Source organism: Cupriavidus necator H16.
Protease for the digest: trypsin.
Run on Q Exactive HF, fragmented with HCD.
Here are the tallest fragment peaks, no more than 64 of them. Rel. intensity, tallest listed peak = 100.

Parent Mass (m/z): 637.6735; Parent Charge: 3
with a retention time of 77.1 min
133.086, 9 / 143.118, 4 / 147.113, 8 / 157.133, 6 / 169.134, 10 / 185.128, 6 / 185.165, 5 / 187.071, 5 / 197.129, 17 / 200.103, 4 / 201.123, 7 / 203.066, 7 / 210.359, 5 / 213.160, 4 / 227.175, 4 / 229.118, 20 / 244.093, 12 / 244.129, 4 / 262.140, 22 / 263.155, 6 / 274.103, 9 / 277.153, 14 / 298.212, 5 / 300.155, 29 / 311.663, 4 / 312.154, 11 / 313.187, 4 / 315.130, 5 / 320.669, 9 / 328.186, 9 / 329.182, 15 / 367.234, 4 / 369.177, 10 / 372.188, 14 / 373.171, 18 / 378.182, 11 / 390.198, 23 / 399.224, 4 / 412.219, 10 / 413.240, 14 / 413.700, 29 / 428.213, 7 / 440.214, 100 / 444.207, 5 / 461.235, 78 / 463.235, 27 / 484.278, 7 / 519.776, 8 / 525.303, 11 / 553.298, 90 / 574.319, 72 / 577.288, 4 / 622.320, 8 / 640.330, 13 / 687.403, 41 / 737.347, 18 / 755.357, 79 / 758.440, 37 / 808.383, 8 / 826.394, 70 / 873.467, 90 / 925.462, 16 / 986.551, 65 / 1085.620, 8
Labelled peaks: 147.113 y1 | 157.133 int AI-28 | 169.134 a2 | 185.128 int AI | 185.165 int VL-28 | 187.071 int AD | 197.129 b2 | 200.103 int AQ | 201.123 int IS | 203.066 int SD | 213.160 int VL | 227.175 int IL | 229.118 int LD | 244.093 int DQ | 244.129 y2-18 | 262.140 y2 | 274.103 int SDA | 298.212 int AIL | 300.155 int LDA | 312.154 b3 | 313.187 int LAQ | 315.130 int ADQ | 328.186 int VLD | 329.182 int QIS | 372.188 y3-18 | 373.171 y3-17 | 390.198 y3 | 399.224 int DAVL | 412.219 a4 | 413.240 int LDAI | 428.213 int ADQI | 440.214 b4 | 444.207 y4-17 | 461.235 y4 | 525.303 a5 | 553.298 b5 | 574.319 y5 | 622.320 b6-18 | 640.330 b6 | 687.403 y6 | 737.347 b7-18 | 755.357 b7 | 758.440 y7 | 808.383 b8-18 | 826.394 b8 | 873.467 y8 | 925.462 b9 | 986.551 y9 | 1085.620 y10
Interpretation: [Delta:H(2)C(2)]-VADQISDAVLDAILAQDK, 80%
Measured neutral mass: 1909.999 Da